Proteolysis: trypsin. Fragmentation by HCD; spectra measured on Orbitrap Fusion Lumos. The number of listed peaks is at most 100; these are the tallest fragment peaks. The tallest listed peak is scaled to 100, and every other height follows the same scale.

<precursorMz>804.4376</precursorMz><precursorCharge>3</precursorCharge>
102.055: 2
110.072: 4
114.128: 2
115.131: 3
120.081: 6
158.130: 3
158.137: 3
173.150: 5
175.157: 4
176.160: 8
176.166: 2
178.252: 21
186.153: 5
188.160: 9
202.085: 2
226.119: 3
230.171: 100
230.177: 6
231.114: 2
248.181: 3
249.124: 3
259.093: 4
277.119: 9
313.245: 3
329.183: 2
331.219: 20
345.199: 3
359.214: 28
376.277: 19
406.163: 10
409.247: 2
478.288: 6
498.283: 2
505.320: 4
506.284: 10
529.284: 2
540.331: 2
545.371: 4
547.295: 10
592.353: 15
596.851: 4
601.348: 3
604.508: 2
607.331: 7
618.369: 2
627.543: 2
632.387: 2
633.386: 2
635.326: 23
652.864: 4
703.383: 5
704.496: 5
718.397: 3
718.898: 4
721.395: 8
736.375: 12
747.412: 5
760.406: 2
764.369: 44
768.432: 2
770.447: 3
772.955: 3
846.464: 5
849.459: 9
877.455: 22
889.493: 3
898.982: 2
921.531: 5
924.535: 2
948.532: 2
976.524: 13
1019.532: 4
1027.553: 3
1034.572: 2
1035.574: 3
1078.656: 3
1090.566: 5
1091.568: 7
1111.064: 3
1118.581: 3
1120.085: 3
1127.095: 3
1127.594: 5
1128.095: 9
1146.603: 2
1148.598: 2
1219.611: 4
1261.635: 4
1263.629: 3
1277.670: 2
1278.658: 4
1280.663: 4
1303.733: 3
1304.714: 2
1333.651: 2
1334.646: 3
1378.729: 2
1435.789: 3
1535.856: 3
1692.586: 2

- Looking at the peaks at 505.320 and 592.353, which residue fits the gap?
  The match is serine (S): gap 87.033, residue mass 87.032.

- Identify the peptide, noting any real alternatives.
  (tmt)-EFEEIVNENK(tmt)ESEK(tmt)
Match confidence: 99%

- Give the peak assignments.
  102.055: immonium E
120.081: immonium F
230.171: whole tag
331.219: a(1)
359.214: b(1)
376.277: y(1)
406.163: int FEE
478.288: a(2)
505.320: y(2)
506.284: b(2)
592.353: y(3)
596.851: y(6)^2
607.331: a(3)
635.326: b(3)
652.864: y(7)-17^2
703.383: y(4)-18
718.397: y(8)^2
718.898: y(8)^2 isotope
721.395: y(4)
736.375: a(4)
764.369: b(4)
849.459: a(5)
877.455: b(5)
948.532: a(6)
976.524: b(6)
1078.656: y(5)
1090.566: b(7)
1091.568: b(7) isotope
1219.611: b(8)
1303.733: y(7)-18
1304.714: y(7)-17
1333.651: b(9)
1334.646: b(9) isotope
1435.789: y(8)

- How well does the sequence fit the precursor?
  The theoretical m/z is 804.4351, which gives an error of +3.0 ppm.

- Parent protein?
  Thioesterase superfamily protein (Dhaf_2748, B8FWG2), residues 129 to 142.

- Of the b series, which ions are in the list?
  b1, b2, b3, b4, b5, b6, b7, b8 and b9.

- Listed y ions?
  y1, y2, y3, y4, y5, y6 and y8.